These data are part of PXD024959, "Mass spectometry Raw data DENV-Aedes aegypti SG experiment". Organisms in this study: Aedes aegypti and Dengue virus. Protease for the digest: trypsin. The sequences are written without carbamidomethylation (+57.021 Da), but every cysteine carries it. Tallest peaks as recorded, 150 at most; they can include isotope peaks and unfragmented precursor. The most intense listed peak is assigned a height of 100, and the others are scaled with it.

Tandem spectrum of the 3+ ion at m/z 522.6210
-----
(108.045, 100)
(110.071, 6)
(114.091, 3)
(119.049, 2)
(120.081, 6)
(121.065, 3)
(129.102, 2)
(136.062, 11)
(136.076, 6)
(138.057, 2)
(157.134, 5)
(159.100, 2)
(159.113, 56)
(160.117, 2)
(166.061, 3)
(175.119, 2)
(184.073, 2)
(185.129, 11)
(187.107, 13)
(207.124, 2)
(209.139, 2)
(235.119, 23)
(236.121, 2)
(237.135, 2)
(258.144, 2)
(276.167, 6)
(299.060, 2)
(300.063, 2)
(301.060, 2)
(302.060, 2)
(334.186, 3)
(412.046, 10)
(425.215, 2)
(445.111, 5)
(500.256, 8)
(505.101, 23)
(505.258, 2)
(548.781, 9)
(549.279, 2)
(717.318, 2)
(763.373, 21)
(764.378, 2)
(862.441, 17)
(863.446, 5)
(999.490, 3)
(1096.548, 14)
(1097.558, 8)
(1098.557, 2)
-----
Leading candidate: SVALVPHVGMGLETR (prob. 0.99)
Modifications: none
Calculated mass: 1564.8395 Da
Error: +1.0 ppm
Cleavages seen: 8 of 14
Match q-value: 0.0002
Fragment annotation:
mz,ion
159.113,a2
763.373,y7
862.441,y8
1096.548,y10
187.107,b2
548.781,y10++
500.256,y9++
1097.558,y10 13C
110.071,immonium H
276.167,y2
863.446,y8 13C
334.186,int(VPH)
999.490,y9
764.378,y7 13C
1098.557,y10 13C2
160.117,a2 13C
258.144,b3
175.119,y1
549.279,y10++ 13C